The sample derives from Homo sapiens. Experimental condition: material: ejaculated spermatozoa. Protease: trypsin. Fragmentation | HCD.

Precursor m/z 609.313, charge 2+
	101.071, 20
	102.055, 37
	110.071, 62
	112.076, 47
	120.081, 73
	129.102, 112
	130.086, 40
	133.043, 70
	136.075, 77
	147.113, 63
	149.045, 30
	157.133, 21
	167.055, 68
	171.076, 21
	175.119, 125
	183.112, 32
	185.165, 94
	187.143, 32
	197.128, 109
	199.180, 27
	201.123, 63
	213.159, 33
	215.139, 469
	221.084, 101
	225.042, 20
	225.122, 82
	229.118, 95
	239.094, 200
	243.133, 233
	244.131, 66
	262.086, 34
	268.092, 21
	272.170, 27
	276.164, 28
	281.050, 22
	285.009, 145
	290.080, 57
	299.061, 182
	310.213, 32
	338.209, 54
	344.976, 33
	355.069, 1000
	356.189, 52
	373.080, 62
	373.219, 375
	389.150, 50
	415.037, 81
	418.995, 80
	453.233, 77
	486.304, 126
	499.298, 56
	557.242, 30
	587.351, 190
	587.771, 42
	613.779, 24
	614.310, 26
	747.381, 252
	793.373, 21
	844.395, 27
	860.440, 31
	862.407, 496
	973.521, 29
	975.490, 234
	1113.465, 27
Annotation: a1+ = 102.055; Imm-C(cam) = 133.043; y1+ = 175.119; ID-CO internal = 201.123; a2+ = 215.139; b2-H2O+ = 225.122; ID internal = 229.118; b2+ = 243.133; C(+57.02)T internal = 262.086; y2+ = 276.164; b3-H2O+ = 338.209; y3-NH3+ = 356.189; y3+ = 373.219; IDC(+57.02) internal = 389.150; b4-H2O+ = 453.233; y4+ = 486.304; y5+ = 587.351; y6+ = 747.381; y7-H2O+ = 844.395; y7+ = 862.407; y8+ = 975.490
Call: ELIDC(+57.02)TLPTR, 99%
Elemental formula: C51H88N14O18S; Matched intensity: 48%; Source protein: MYCBP-associated protein (MYCBPAP, Q8TBZ2); Protein's organism: Homo sapiens; Order not shown by the fragments: E1-L2